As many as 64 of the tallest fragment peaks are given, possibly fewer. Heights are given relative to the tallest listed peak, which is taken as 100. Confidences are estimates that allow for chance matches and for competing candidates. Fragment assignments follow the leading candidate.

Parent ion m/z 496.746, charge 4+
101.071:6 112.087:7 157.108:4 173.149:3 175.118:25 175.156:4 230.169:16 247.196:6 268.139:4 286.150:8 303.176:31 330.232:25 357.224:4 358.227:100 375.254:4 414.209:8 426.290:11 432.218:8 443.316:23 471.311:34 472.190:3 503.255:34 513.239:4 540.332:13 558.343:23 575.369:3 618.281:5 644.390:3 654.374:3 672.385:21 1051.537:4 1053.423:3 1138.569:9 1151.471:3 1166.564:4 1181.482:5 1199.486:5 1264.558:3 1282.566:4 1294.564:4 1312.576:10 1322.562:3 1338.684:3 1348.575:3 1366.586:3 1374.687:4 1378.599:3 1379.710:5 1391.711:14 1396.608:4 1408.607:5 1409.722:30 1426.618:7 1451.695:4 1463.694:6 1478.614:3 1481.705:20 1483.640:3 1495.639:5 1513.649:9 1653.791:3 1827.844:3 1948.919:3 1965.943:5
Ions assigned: -
Ranking: none found

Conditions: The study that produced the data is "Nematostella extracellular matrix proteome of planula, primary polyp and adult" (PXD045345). The sample material stems from Nematostella vectensis. The sample: material: decellularized mesoglea (extracellular matrix). Digestion was done with trypsin. The experiment used Q Exactive as its mass spectrometer.